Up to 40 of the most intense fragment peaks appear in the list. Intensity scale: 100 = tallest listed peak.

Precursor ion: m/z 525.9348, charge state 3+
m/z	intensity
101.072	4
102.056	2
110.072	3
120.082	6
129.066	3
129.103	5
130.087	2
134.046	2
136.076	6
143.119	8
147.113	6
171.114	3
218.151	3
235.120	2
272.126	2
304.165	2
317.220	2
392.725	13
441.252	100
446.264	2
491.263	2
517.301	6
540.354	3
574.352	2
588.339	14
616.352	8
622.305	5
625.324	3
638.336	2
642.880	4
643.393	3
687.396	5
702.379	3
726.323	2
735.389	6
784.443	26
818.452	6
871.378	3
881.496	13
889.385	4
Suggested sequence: GATPHFDYVAAEVAK
Confidence: near certain
Other contenders: -
PTMs: none; Molecular formula: C72H106N18O22; Calculated mass: 1574.7729 Da; Intensity explained: 27%; Cleavages seen: 10 of 14; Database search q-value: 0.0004; Residues the ladder does not order: G1-A2, T3-P4, H5-D7
Annotated peaks:
y6 588.339
imm Y 136.076
y5 517.301
imm F 120.082
y1 147.113
y1-H2O 129.103
b8 889.385
a2 101.072
y11²⁺ 625.324
imm H 110.072
b8-H2O 871.378
y2 218.151
b2 129.066
y1-NH3 130.087
b7 726.323
y4 446.264
internal AAE 272.126
y3 317.220
imm E 102.056

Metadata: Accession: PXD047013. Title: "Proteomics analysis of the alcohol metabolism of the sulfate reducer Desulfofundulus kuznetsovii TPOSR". Source species: Desulfofundulus sp. TPOSR. Experimental condition: strain: TPOSR (DSM 110707); genome: GCF_011393055.1; material: cells; treatment: methanol (20 mM) as electron donor; time: mid-exponential phase. Digestion of the proteins employed trypsin. Measured on Orbitrap Exploris 480 (HCD).